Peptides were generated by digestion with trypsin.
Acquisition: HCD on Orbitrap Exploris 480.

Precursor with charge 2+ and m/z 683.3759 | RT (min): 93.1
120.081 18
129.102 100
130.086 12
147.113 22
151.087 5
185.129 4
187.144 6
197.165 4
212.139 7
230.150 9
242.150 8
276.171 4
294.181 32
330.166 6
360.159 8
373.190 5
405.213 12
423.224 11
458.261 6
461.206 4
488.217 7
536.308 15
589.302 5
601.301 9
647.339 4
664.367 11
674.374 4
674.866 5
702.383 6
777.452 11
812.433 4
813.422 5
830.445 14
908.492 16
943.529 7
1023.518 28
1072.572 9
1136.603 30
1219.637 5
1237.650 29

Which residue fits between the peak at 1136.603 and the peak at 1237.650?
Spacing 101.047 -> threonine (T), residue mass 101.048.

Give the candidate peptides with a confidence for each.
KTIDMLQIEFK, 99%

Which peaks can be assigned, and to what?
- 120.081: imm(F)
- 129.102: y1-18
- 130.086: y1-17
- 147.113: y1
- 212.139: b2-18
- 230.150: b2
- 242.150: int. LQ
- 276.171: y2-18
- 294.181: y2
- 330.166: int. TID
- 360.159: int. IDM
- 373.190: int. MLQ
- 405.213: y3-18
- 423.224: y3
- 458.261: b4
- 461.206: int. TIDM
- 488.217: int. DMLQ
- 536.308: y4
- 589.302: b5
- 647.339: y5-17
- 664.367: y5
- 674.374: precursor-18(2+)
- 674.866: precursor-17(2+)
- 702.383: b6
- 777.452: y6
- 812.433: b7-18
- 813.422: b7-17
- 830.445: b7
- 908.492: y7
- 943.529: b8
- 1023.518: y8
- 1072.572: b9
- 1136.603: y9
- 1219.637: b10
- 1237.650: y10

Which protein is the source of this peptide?
Peripherin-2 (PRPH2, P17810), residues 154 to 164.

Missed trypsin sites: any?
The missed-cleavage count is 1, with no cut after K1.